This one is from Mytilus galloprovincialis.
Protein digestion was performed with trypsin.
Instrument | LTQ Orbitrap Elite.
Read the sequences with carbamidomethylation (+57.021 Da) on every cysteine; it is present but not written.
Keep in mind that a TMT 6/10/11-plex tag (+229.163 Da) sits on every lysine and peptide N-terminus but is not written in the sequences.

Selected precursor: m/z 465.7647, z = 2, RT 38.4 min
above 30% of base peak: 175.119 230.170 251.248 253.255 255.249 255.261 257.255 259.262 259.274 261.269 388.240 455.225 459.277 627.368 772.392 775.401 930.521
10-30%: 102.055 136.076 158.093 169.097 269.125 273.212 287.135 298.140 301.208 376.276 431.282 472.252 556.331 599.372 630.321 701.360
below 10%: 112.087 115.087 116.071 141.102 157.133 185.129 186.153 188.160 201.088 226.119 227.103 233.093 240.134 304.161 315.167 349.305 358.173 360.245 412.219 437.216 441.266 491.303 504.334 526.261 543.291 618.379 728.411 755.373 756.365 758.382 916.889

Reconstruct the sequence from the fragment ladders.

The precursor's neutral mass is 929.515 Da, given m/z 465.7647 and charge 2+.

y series read C-terminus first; origin at water plus a proton (19.018):
y1 175.119: +156.101 = R
y2 304.161: +129.042 = E
y4 472.252: +168.091 = perhaps A + P (order unknown)
y5 543.291: +71.039 = A
y6 630.321: +87.030 = S
Final y -> MH+: 300.20 = A with the terminal +229.16

Stepping through the b ions from the N-terminus, beginning from a proton (1.007):
b1 301.208: +300.201 = A with the terminal +229.16
b2 388.240: +87.032 = S
b3 459.277: +71.037 = A
b4 556.331: +97.054 = P
b5 627.368: +71.037 = A
Interval from the last b ion to the full peptide (MH+ less H2O): 285.14 = perhaps E + R, or V + W (order unknown)

This spectrum was matched to ASAPAER, which has a computed mass of 929.513 Da.

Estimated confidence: very strong
Peak annotations: y1 at 175.119 | y2 at 304.161 | y4 at 472.252 | y5 at 543.291 | y6 at 630.321 | b1 at 301.208 | b2 at 388.240 | b3 at 459.277 | b4 at 556.331 | b5 at 627.368 | y1-NH3 at 158.093 | y2-NH3 at 287.135 | y3-NH3 at 358.173 | y4-NH3 at 455.225 | y5-NH3 at 526.261 | b3-H2O at 441.266 | a1 at 273.212 | a2 at 360.245 | a3 at 431.282 | a5 at 599.372 | prec at 930.521 | APA internal at 240.134 | PAE internal at 298.140 | imm(E) at 102.055 | imm(R-NH3) at 112.087 | intact tag at 230.170